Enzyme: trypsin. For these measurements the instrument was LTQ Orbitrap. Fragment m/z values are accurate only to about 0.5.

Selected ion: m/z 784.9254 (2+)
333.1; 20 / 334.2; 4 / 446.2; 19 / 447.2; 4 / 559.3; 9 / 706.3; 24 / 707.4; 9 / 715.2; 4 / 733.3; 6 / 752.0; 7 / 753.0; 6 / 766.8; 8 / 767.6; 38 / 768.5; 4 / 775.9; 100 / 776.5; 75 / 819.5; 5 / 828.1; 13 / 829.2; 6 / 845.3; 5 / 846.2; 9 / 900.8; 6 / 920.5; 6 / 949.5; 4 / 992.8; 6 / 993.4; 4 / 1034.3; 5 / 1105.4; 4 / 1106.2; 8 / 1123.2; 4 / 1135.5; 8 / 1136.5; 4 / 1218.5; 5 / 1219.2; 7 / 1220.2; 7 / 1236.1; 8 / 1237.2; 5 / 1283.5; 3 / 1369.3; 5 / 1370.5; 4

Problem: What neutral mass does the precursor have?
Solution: The calculation (m/z − 1.00728) × 2 returns 1567.836 Da.

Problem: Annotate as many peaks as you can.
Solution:
| m/z | ion |
|---|---|
| 333.1 | y3+ |
| 446.2 | y4+ |
| 447.2 | y4+ M+1 |
| 559.3 | y5+ |
| 706.3 | y6+ |
| 707.4 | y6+ M+1 |
| 733.3 | b7-NH3+ |
| 775.9 | precursor-H2O++ |
| 819.5 | y7+ |
| 845.3 | b8-H2O+ |
| 846.2 | b8-NH3+ |
| 920.5 | y8+ |
| 993.4 | b9-NH3+ |
| 1105.4 | b10-H2O+ |
| 1135.5 | y10+ |
| 1136.5 | y10+ M+1 |
| 1218.5 | b11-H2O+ |

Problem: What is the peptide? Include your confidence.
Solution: QASFTNTIFIIGTR
Assignment confidence: near certain, 99%

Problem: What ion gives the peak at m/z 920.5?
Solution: You are looking at y8+ at m/z 920.5, which corresponds to the last 8 residues (TIFIIGTR), charge 1+.